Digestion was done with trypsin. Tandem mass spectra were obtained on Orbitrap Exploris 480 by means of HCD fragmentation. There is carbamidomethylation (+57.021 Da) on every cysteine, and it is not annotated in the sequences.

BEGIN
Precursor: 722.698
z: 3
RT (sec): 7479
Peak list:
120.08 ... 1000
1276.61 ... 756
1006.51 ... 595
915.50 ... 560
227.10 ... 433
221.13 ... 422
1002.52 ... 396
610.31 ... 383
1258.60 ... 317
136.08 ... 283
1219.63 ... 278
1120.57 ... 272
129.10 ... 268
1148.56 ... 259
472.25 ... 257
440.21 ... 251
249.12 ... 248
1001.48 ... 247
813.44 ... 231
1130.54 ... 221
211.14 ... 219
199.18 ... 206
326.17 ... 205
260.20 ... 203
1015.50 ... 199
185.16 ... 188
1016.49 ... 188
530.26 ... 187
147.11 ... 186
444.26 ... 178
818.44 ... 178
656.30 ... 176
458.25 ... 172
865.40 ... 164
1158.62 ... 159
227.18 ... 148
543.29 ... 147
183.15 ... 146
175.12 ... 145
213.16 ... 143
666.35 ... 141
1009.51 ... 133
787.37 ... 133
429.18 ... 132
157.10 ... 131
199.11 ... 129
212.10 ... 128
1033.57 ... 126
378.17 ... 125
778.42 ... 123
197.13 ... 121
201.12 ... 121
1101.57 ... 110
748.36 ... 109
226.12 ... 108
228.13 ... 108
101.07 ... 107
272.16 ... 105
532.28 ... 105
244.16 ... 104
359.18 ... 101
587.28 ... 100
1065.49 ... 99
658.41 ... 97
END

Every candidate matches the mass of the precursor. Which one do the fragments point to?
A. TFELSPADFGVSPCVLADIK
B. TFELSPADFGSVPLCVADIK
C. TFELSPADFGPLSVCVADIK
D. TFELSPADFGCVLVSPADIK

Option A, TFELSPADFGVSPCVLADIK.

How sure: 0.99
Identified fragments: 120.08 is immonium F | 129.10 is y(1)-H2O | 147.11 is y(1) | 221.13 is a(2) | 249.12 is b(2) | 260.20 is y(2) | 378.17 is b(3) | 458.25 is y(8)++ | 587.28 is PADFGV internal | 656.30 is PCVLAD internal | 658.41 is y(6) | 818.44 is y(7) | 915.50 is y(8) | 1002.52 is y(9) | 1065.49 is b(10) | 1158.62 is y(11)